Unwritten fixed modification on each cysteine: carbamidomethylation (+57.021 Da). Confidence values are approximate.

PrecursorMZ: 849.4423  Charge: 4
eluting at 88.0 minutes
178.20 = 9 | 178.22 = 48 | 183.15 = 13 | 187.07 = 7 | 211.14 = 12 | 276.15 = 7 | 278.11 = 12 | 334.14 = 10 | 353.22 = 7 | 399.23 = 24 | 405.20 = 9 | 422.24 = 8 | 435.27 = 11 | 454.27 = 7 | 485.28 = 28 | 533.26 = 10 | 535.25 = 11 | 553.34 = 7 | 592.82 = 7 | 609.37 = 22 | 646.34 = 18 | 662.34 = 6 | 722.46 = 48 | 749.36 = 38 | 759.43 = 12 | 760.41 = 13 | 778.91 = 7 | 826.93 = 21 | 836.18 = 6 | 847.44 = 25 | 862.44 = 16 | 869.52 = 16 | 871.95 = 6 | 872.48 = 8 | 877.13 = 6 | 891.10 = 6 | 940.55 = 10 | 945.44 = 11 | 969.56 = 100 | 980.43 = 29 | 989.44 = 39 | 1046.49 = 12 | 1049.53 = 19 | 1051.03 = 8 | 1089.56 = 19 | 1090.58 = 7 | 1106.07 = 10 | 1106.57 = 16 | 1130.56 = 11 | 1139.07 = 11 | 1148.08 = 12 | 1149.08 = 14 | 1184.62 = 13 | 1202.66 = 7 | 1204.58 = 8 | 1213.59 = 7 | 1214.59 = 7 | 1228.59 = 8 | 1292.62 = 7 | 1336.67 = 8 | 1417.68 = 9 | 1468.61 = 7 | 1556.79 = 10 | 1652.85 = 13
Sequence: K[GG]GVPIIFADELDDSKPPPSSSMPLILQEEK
How sure: 99%
Runners-up: -
PTMs: a diglycine remnant of ubiquitin on K1
Formula: C151H244N36O50S
Theoretical neutral mass: 3393.7378 Da
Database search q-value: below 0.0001
Protein: Dystroglycan 1 (DAG1, Q14118)
Neutral mass: 3393.740 Da
Residues whose order the peaks leave open: K1-V3, P4-I5, D9-E10, D12-K15, P16-S21, P23-L24, E29-K30
Fragment assignments: 183.15 int PI-CO, 187.07 int AD, 211.14 int PI, 276.15 y2, 353.22 b6-NH3++, 399.23 b3, 405.20 y3, 435.27 b7++, 485.28 y8++, 533.26 y4, 592.82 b10++, 609.37 b5, 646.34 y5, 722.46 b6, 759.43 y6, 826.93 y15++, 869.52 b7, 871.95 b15++, 940.55 b8, 969.56 y8, 1049.53 y19++, 1106.07 y20++, 1106.57 y20++ M+1, 1139.07 b21-H2O++, 1148.08 b21++, 1184.62 b10, 1204.58 b22-H2O++, 1213.59 b22++, 1652.85 y15

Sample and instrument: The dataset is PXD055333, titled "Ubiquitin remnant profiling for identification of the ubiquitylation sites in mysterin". Taxon: Homo sapiens. Sample details: strain: HEK293T; material: cells; genotype: mysterin ATPase mutant (K2426A/K2775A) overexpression; extract: K-ε-GG ubiquitin remnant peptide enrichment. Enzyme: trypsin. Instrument: Orbitrap Fusion Lumos (fragmentation by HCD).